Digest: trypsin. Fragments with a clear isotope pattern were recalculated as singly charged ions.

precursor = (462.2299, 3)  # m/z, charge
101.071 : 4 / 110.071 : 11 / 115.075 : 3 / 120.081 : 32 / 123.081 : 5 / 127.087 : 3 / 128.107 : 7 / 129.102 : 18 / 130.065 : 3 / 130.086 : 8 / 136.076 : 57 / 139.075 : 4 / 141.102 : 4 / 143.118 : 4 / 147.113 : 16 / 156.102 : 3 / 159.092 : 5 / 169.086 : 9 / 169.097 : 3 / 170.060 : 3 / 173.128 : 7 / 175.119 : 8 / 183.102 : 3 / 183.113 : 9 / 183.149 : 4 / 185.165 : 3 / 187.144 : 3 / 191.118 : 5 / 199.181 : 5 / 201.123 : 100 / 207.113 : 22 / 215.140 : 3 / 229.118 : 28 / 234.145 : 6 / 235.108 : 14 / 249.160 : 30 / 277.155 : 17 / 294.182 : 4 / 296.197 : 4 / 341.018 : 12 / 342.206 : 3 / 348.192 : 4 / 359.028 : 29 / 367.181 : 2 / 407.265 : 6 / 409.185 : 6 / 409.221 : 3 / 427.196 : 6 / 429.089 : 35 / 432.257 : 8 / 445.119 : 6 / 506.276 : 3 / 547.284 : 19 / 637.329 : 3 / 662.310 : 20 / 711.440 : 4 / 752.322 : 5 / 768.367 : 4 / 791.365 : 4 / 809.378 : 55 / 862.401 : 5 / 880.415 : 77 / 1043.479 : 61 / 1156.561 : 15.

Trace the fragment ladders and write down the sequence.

The precursor ion (m/z 462.2299, charge 3+) has a neutral mass of 1383.668 Da.

Here is the y series, read from the C-terminus and starting from water plus a proton (19.018):
y1 147.113: +128.095 = K
y3 432.257: +285.144 = a gap (could be E + R, or V + W, in either order)
y4 547.284: +115.027 = D
y5 662.310: +115.026 = D
y6 809.378: +147.068 = F
y7 880.415: +71.037 = A
y8 1043.479: +163.064 = Y
y9 1156.561: +113.082 = L/I
Gap from the last y ion to MH+: 228.11 = a gap (could be D + L/I, or E + V, in either order)

The b ions, taken from the N-terminus, build up from a proton (1.007):
b2 229.118: +228.111 = a gap (could be D + L/I, or E + V, or M + P, in either order)
b3 342.206: +113.088 = L/I

What the steps support is {228.111}LYAFDD{285.144}K; they leave the rest open. Any L could be I.

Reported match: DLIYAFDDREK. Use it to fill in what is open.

- DL: calculated 228.111, observed 228.111
- RE: calculated 285.144, observed 285.144
Whole peptide: calculated 1383.667 Da, measured 1383.668.

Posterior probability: 99%
Identified fragments: {"y1": 147.11, "y3": 432.26, "y4": 547.28, "y5": 662.31, "y6": 809.38, "y7": 880.42, "y8": 1043.48, "y9": 1156.56, "b2": 229.12, "b3": 342.21, "y1-H2O": 129.10, "y1-NH3": 130.09, "y6-H2O": 791.37, "y7-H2O": 862.40, "a2": 201.12, "int. YA-CO": 207.11, "int. YA": 235.11, "int. IY-CO": 249.16, "int. IY": 277.16, "int. IYA": 348.19, "imm(F)": 120.08, "imm(Y)": 136.08}